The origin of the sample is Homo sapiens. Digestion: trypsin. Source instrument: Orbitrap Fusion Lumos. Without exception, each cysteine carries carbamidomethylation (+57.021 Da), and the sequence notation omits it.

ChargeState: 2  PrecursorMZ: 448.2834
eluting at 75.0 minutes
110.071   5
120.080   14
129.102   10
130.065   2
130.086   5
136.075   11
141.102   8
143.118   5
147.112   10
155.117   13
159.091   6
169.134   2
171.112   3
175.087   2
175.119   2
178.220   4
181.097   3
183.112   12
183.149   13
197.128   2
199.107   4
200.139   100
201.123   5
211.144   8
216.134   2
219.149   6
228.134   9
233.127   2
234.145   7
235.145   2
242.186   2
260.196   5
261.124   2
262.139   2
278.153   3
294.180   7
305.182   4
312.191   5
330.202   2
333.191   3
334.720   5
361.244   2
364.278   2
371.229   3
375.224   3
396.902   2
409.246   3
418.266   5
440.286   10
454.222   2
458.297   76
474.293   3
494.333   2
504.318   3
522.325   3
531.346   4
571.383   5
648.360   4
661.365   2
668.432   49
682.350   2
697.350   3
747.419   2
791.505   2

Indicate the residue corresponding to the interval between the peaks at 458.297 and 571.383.
Peak-to-peak difference 113.086; matches leucine or isoleucine (L/I), residue mass 113.084.

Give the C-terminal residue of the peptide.
Lysine, written K.

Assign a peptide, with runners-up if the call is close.
NIPIPTLK (confidence 0.99)

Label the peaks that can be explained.
y1-H2O (129.10), y1-NH3 (130.09), y1 (147.11), PT-CO internal (171.11), PT-H2O internal (181.10), IP-CO internal (183.15), PT internal (199.11), a2 (200.14), IP internal (211.14), b2 (228.13), y2-H2O (242.19), y2 (260.20), IPT-H2O internal (294.18), IPT internal (312.19), y6++ (334.72), y3 (361.24), PIPT internal (409.25), y4-H2O (440.29), y4 (458.30), PIPTL internal (522.33), y5 (571.38), y6 (668.43)
Another precursor seems to contribute: DLKPENLLLASK/3 at m/z 447.60, with y2 (234.15), y3 (305.18), y4 (418.27), y5 (531.35), b6 (697.35)